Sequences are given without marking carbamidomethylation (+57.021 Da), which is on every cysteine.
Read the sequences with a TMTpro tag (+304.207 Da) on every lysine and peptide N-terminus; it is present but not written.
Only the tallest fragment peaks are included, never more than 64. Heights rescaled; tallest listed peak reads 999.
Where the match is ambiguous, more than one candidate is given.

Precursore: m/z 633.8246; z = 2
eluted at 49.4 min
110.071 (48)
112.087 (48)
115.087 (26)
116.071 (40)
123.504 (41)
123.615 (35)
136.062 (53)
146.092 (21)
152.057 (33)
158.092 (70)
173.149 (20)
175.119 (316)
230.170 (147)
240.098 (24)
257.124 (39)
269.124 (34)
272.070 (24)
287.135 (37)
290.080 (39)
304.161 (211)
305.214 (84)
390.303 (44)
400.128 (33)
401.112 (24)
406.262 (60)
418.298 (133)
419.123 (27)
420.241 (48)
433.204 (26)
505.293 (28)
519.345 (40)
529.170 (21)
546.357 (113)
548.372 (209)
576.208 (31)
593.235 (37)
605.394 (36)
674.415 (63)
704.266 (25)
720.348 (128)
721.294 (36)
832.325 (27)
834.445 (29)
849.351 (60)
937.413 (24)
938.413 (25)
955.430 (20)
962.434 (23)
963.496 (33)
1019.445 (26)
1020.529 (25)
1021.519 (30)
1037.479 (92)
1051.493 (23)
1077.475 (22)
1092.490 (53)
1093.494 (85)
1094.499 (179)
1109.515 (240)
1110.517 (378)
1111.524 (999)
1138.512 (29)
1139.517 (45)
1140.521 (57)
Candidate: LQQCEER (99%)
Precursor error: -1.0 ppm; Bonds covered: 6 of 6; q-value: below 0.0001; Source protein: Unconventional myosin-XVIIIb (MYO18B, Q8IUG5); Residues: 1536-1542; Residues the ladder does not order: none
Fragment assignments:
175.119: y1
304.161: y2
433.204: y3
593.235: y4
721.294: y5
849.351: y6
418.298: b1
546.357: b2
674.415: b3
834.445: b4
963.496: b5
158.092: y1-NH3
287.135: y2-NH3
576.208: y4-NH3
704.266: y5-NH3
832.325: y6-NH3
390.303: a1
401.112: int(CEE-H2O)
419.123: int(CEE)
112.087: Imm-R-NH3
305.214: whole tag

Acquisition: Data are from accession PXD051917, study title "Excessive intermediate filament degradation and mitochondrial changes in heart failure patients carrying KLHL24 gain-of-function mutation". This sample is of Homo sapiens origin. Enzyme used for proteolysis: trypsin. The measurements used Orbitrap Exploris 480 as the mass spectrometer and HCD for fragmentation.